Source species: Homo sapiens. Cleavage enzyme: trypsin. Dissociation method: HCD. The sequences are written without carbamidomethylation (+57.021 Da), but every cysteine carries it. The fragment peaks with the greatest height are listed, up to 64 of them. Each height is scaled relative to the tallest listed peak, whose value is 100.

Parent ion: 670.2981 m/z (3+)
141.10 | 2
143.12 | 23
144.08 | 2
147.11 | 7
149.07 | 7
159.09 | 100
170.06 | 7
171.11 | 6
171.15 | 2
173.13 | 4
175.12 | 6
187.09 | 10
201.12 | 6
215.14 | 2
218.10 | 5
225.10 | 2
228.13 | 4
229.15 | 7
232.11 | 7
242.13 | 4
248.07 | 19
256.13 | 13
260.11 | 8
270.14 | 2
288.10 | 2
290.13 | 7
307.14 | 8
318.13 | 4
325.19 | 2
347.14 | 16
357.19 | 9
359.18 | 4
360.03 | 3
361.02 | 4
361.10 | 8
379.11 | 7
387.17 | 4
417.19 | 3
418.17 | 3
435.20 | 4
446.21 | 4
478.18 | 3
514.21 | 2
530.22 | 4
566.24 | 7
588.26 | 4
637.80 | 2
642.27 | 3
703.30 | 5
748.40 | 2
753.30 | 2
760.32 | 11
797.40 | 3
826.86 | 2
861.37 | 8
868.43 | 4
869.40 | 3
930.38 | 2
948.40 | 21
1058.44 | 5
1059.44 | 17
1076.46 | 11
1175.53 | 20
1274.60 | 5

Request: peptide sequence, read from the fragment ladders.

Precursor: m/z 670.2981; charge: 3+; neutral mass: 2007.872 Da.

y ions: C-terminus first, starting mass water plus a proton (19.018):
y1 147.11: +128.09 = K
y2 307.14: +160.03 = C(+57.02)
y3 435.20: +128.06 = Q
y4 566.24: +131.04 = M
y5 703.30: +137.06 = H
y6 760.32: +57.02 = G
y7 861.37: +101.05 = T
y8 948.40: +87.03 = S
y9 1076.46: +128.06 = Q
y10 1175.53: +99.07 = V
y11 1274.60: +99.07 = V
What remains between the final y ion and the whole peptide (MH+)? 734.28 = a gap (residues unknown)

b ladder, starting at 1.007 for a proton, read from the N-terminus:
b2 171.11: +170.10 = possibly A + V, or G + L/I
b3 357.19: +186.08 = W

Between the cleavages of b 357.19 and y 1274.60, by the precursor mass: 378.10 = a gap (residues unknown)

That gives [170.10]W[378.10]VVQSTGHMQCK; these steps do not settle the rest.

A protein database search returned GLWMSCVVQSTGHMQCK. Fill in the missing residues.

The gap of 170.10 is GL, calculated 170.106.
The gap of 378.10 is MSC(+57.02), calculated 378.103.
Calculated mass 2007.879 Da; observed 2007.872 Da.

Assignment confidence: secure, 99%
Fragment matches:
- y1, 147.11
- y2, 307.14
- y3, 435.20
- y4, 566.24
- y5, 703.30
- y6, 760.32
- y7, 861.37
- y8, 948.40
- y9, 1076.46
- y10, 1175.53
- y10(2+), 588.26
- y11, 1274.60
- y11(2+), 637.80
- y14(2+), 826.86
- b2, 171.11
- b3, 357.19
- y3-H2O, 417.19
- y3-NH3, 418.17
- y9-H2O, 1058.44
- y9-NH3, 1059.44
- y9-NH3(2+), 530.22
- a2, 143.12
- int VQ, 228.13
- int CV-CO, 232.11
- int SC, 248.07
- int CV, 260.11
- int WM-CO, 290.13
- int WM, 318.13
- int SCV, 347.14
- int CVV, 359.18
- int MSC-H2O, 361.10
- int MSC, 379.11
- int SCVV, 446.21
- int MSCV, 478.18
- W immonium, 159.09